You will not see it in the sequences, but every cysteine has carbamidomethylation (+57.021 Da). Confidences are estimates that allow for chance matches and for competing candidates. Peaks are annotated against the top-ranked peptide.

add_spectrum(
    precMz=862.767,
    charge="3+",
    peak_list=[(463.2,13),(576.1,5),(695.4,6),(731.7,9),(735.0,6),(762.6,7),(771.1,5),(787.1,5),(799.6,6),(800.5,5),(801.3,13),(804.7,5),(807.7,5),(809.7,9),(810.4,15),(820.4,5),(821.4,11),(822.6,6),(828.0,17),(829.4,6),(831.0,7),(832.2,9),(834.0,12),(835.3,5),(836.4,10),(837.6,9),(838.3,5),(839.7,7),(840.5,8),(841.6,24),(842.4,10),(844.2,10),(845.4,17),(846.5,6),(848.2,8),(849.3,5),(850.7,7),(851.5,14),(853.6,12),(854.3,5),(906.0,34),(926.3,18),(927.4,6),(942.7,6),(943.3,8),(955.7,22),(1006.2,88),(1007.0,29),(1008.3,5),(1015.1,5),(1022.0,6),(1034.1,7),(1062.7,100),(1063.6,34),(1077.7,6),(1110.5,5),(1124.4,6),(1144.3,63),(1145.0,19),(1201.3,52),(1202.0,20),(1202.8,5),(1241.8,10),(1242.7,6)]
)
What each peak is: b4+ 463.2, y13++ 735.0, y14++ 799.6, y21+++ 801.3, b15++ 831.0, y7-H2O+ 851.5, y16++ 906.0, y8+ 926.3, y8+ isotope 927.4, y17++ 955.7, y18++ 1006.2, y19++ 1062.7, y10+ 1110.5, y20++ 1144.3, y21++ 1201.3
Best hit: NANYITVNVETEKAIGDEYTTLK
Posterior probability: 99%
Modified residues: none

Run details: Sample from Magallana gigas. Recorded for this sample: material: gill mitochondria; extract: phosphoprotein-enriched mitochondrial proteins. Digestion protease: trypsin. MS2 resolution: low (0.5 m/z tolerance).